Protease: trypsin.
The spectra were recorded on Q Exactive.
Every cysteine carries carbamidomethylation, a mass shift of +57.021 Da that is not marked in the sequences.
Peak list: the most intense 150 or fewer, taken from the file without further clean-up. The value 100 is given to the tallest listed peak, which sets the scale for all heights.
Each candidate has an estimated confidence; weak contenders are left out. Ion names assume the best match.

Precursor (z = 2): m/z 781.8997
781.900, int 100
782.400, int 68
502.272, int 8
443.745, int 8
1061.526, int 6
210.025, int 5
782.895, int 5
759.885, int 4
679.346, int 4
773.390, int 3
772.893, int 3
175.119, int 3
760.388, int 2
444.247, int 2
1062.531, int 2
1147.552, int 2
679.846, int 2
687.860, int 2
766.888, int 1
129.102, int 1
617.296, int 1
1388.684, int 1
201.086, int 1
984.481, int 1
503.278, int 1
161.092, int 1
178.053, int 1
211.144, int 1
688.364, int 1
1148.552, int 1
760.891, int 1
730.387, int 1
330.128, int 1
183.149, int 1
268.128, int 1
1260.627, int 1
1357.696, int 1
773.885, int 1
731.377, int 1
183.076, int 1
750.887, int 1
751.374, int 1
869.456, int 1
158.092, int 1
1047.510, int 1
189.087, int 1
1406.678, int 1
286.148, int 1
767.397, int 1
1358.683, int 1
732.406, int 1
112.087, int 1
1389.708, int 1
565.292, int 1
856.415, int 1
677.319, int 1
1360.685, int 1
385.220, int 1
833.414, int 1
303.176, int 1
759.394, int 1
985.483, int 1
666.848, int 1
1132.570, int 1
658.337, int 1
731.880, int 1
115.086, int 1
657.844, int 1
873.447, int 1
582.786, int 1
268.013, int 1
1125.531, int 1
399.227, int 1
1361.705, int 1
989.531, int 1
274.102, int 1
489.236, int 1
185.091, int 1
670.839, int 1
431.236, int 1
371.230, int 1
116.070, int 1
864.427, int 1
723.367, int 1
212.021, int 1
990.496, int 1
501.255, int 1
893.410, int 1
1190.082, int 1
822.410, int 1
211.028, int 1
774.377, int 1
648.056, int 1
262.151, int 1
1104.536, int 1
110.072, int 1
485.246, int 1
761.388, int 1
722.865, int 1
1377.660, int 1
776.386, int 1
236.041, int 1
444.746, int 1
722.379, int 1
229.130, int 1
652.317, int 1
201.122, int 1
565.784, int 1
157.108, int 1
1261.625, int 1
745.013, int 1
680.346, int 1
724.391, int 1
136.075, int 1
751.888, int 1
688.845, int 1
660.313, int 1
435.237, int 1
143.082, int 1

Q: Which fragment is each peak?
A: precursor^2 = 781.90 | precursor^2 iso1 = 782.40 | y5 = 502.27 | y8^2 = 443.75 | b9 = 1061.53 | precursor^2 iso2 = 782.90 | y12-17^2 = 679.35 | precursor-17^2 = 773.39 | precursor-18^2 = 772.89 | y1 = 175.12 | y8^2 iso1 = 444.25 | b9 iso1 = 1062.53 | y10-17 = 1147.55 | y12-17^2 iso1 = 679.85 | y12^2 = 687.86 | y6 = 617.30 | b13 = 1388.68 | y9-17 = 984.48 | y5 iso1 = 503.28 | a2 = 161.09 | int(PL) = 211.14 | y12^2 iso1 = 688.36 | y10-17 iso1 = 1148.55 | y7 = 730.39 | int(PL-28) = 183.15 | b3-18 = 268.13 | b11 = 1260.63 | y12-17 = 1357.70 | precursor-17^2 iso1 = 773.89 | y13^2 = 731.38 | y8-17 = 869.46 | y1-17 = 158.09 | b2 = 189.09 | y3-17 = 286.15 | imm R-17 = 112.09 | b6 = 677.32 | a13 = 1360.69 | int(DRL) = 385.22 | b7 = 833.41 | y3 = 303.18 | y9-17 iso1 = 985.48 | b10 = 1132.57 | y13^2 iso1 = 731.88 | y10^2 = 582.79 | b4 = 399.23 | int(PLYD) = 489.24 | int(SP) = 185.09 | y4 = 431.24 | a4 = 371.23 | y13-17^2 iso1 = 723.37 | y9^2 = 501.26 | y5-17 = 485.25 | y13-17^2 = 722.87 | y8^2 iso2 = 444.75 | y13-18^2 = 722.38 | y2-17 = 229.13 | y1-18 = 157.11 | b11 iso1 = 1261.63 | y12-17^2 iso2 = 680.35 | imm Y = 136.08 | y8-17^2 = 435.24

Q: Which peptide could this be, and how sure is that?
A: TSPLYDRLDAQGAR
Posterior probability: 99%

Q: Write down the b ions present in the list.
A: b2, b4, b6, b7, b9, b10, b11 and b13.

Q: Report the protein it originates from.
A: Pyruvate dehydrogenase phosphatase regulatory subunit, mitochondrial (PDPR, Q8NCN5, Homo sapiens), residues 459 to 472; the same sequence is also encoded elsewhere (other genes: 1).